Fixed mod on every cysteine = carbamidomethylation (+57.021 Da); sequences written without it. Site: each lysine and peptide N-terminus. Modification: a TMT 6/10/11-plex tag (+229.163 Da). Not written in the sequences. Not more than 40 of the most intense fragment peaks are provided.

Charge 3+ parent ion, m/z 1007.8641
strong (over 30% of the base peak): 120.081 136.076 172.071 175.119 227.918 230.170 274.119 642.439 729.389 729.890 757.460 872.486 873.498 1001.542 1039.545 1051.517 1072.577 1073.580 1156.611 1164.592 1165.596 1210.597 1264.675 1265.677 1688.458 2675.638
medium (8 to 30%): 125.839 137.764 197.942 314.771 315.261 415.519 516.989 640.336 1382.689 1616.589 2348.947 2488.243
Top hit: LSIVDDEATLNGMGLVIAQALSEYNR
Confidence in the match: fairly high, 90%
Formula: C128[13C]4H218N33[15N]O44S
Monoisotopic mass: 3020.5691 Da
Intensity explained: 33%
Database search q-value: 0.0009
Species: Homo sapiens
Order taken from the database: L1-V4, T9-V16, A18-N25
Peak annotations:
136.076  immonium Y
175.119  y1
230.170  whole tag
315.261  a1
642.439  b4
757.460  b5
872.486  b6
1001.542  b7
1051.517  y9
1072.577  b8
1073.580  b8 isotope
1164.592  y10

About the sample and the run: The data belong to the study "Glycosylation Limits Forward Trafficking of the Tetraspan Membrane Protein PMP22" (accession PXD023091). The sample material stems from Homo sapiens. Sample conditions: strain: HEK293; material: cell lysate; treatment: anti-myc co-immunoprecipitation (PMP22 bait); extract: anti-myc immunoprecipitate; method: TMT 6-plex, MudPIT LC-MS/MS. Proteolysis: trypsin. Peptide fragmentation: HCD.